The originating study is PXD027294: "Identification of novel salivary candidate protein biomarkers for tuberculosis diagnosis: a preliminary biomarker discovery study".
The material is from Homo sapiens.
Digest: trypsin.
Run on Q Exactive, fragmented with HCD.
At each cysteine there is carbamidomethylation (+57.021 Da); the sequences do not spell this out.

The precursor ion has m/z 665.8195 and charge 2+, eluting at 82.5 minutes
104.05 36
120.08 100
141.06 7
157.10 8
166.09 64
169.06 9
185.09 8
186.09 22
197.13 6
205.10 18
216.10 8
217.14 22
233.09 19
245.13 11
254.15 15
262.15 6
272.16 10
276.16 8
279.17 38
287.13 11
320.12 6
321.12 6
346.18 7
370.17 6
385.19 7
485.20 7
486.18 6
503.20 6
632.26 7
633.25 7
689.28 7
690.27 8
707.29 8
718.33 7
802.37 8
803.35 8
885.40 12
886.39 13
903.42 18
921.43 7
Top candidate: ANTTDFGLTMLF
Confidence: confident, 99%
Other possibilities: nothing close
Chemical formula: C60H91N13O19S | Precursor error: -2.3 ppm | Matched intensity: 85% | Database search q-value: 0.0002 | Source protein: Interleukin-36 alpha (IL36A, Q9UHA7)
Marked peaks: 120.08 immonium F, 166.09 y1, 279.17 y2, 104.05 immonium M, 217.14 internal ML-CO, 186.09 b2, 233.09 internal TM, 903.42 b9-H2O, 205.10 internal TM-CO, 254.15 internal GLT-H2O, 287.13 b3, 245.13 internal ML, 272.16 internal GLT, 169.06 b2-NH3, 803.35 b8-NH3, 802.37 b8-H2O, 690.27 b7-NH3, 216.10 internal NT, 707.29 b7, 921.43 b9, 485.20 b5-H2O, 632.26 b6-H2O, 633.25 b6-NH3, 346.18 internal LTM, 689.28 b7-H2O, 503.20 b5, 486.18 b5-NH3, 370.17 b4-H2O, 320.12 internal DFG